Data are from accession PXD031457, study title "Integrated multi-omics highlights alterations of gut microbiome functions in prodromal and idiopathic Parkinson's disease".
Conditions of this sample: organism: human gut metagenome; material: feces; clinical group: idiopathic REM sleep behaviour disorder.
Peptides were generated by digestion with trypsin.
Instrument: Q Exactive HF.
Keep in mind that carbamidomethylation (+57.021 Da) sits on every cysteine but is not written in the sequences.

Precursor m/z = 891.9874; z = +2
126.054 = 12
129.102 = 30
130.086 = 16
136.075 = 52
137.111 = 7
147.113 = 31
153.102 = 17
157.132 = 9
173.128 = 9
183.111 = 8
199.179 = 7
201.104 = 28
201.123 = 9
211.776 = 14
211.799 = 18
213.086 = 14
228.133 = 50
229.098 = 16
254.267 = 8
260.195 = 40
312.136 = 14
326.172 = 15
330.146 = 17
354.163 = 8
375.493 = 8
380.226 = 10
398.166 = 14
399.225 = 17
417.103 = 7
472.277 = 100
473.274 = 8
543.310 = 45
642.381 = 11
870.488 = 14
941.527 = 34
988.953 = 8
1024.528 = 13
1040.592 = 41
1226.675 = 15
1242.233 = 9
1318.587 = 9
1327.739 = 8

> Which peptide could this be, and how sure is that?
INPMTSVVAVEVAPDLK
Assignment confidence: secure

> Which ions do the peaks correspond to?
y4+ at 472.277; b2+ at 228.133; y5+ at 543.310; y10+ at 1040.592; y2+ at 260.195; y9+ at 941.527; y1+ at 147.113; y1-H2O+ at 129.102; int. PM-CO at 201.104; int. PMT at 330.146; int. VAVE at 399.225; int. PM at 229.098; y1-NH3+ at 130.086; int. PMT-H2O at 312.136; int. PD at 213.086; y8+ at 870.488; y6+ at 642.381; y13+ at 1327.739

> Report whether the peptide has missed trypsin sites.
The peptide contains none.

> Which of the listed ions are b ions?
b2.

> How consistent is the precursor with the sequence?
Compared with the calculated m/z (891.9871), the error amounts to +0.3 ppm.

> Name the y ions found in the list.
y1, y2, y4, y5, y6, y8, y9, y10 and y13.